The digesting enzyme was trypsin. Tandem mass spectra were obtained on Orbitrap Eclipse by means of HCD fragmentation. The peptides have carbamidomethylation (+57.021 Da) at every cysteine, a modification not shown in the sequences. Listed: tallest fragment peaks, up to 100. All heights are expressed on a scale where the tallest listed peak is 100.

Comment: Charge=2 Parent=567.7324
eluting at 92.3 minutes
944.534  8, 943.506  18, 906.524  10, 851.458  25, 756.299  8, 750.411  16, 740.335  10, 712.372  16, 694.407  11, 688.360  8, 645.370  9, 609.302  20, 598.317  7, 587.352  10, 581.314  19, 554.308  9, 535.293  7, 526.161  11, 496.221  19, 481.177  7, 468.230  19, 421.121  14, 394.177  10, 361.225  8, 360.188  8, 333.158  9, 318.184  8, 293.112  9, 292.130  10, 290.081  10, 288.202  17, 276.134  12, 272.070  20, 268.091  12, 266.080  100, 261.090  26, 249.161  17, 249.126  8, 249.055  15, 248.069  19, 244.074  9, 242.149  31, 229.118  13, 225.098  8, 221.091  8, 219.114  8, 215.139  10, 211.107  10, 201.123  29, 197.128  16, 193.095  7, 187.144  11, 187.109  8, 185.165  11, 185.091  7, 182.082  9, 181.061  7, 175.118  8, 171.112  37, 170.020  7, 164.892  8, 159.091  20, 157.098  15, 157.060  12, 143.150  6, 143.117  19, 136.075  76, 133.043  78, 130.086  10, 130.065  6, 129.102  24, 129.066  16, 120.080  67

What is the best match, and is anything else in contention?
IGAFGYMECS (firm, 98%)

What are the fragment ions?
266.08 y2 | 133.04 imm C(cam) | 136.08 imm Y | 120.08 imm F | 171.11 b2 | 242.15 b3 | 609.30 b6 | 143.12 a2 | 248.07 y2-H2O | 421.12 internal-MEC | 276.13 internal-GAF | 526.16 y4 | 740.34 b7 | 481.18 internal-GYME

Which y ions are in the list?
y2 and y4.